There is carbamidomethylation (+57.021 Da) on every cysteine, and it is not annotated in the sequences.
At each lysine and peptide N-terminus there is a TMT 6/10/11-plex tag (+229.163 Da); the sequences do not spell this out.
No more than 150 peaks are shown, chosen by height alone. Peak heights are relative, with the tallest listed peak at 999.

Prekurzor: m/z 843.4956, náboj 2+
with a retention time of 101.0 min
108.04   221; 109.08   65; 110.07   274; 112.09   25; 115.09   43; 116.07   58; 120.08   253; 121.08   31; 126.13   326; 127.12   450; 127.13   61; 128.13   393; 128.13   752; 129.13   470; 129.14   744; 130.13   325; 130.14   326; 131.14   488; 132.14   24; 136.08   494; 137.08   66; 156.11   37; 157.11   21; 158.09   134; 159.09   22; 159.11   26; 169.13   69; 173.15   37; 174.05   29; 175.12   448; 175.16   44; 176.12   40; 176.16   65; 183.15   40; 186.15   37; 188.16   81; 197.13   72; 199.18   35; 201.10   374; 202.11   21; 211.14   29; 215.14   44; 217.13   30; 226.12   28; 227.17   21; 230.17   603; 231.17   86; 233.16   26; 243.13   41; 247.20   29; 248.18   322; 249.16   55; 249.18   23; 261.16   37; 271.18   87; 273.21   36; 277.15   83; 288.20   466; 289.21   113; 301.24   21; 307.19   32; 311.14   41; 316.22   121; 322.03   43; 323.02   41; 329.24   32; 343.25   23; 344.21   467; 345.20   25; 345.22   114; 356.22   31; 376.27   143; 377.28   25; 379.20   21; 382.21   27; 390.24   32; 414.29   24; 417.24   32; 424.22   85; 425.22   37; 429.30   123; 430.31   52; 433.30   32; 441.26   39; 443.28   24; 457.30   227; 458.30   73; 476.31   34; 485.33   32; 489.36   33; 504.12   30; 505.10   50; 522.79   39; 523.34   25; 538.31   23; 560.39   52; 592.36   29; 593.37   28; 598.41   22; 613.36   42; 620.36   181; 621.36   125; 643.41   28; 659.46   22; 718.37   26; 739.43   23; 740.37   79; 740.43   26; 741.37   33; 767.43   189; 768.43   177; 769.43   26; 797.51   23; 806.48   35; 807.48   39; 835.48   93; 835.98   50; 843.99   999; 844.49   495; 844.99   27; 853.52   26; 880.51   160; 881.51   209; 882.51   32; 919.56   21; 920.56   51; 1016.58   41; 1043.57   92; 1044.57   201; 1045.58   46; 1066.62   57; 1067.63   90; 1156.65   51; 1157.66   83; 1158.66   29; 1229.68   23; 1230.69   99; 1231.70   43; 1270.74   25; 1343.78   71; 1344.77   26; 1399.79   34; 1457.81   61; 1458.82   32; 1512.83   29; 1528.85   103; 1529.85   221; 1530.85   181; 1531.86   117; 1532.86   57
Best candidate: NLYFLYLIELR
Confidence: firm
Lower-ranked matches: -
PTMs: only the fixed ones
Molecular formula: C80[13C]4H129N16[15N]O19
Error: +0.7 ppm
Bond coverage: 10 of 10
Peak identities: imm(R-NH3) at 112.09, imm(F) at 120.08, imm(F) isotope at 121.08, reporter ion at 126.13, reporter ion at 127.12, reporter ion at 127.13, reporter ion at 128.13, reporter ion at 128.13, reporter ion at 129.13, reporter ion at 129.14, reporter ion at 130.13, reporter ion at 130.14, reporter ion at 131.14, reporter ion isotope at 132.14, imm(Y) at 136.08, imm(Y) isotope at 137.08, y1-H2O+ at 157.11, y1-NH3+ at 158.09, y1+ at 175.12, y1+ isotope at 176.12, cleaved tag at 230.17, cleaved tag isotope at 231.17, y2-NH3+ at 271.18, y2+ at 288.20, y2+ isotope at 289.21, a1+ at 316.22, b1+ at 344.21, b1+ isotope at 345.22, LIE internal at 356.22, LYL internal at 390.24, y3+ at 417.24, LYF internal at 424.22, LYF internal isotope at 425.22, a2+ at 429.30, a2+ isotope at 430.31, b2+ at 457.30, b2+ isotope at 458.30, a3+ at 592.36, b3+ at 620.36, b3+ isotope at 621.36, y5+ at 643.41, a4+ at 739.43, b4+ at 767.43, b4+ isotope at 768.43, b4+ 2nd isotope at 769.43, y6+ at 806.48, b5+ at 880.51, y7+ at 919.56, b6+ at 1043.57, y8+ at 1066.62, b7+ at 1156.65, y9+ at 1229.68

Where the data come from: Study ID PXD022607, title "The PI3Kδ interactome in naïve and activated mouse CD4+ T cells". The biological source of the sample is Mus musculus. enzyme=trypsin. Fragmentation by HCD; spectra measured on Q Exactive Plus.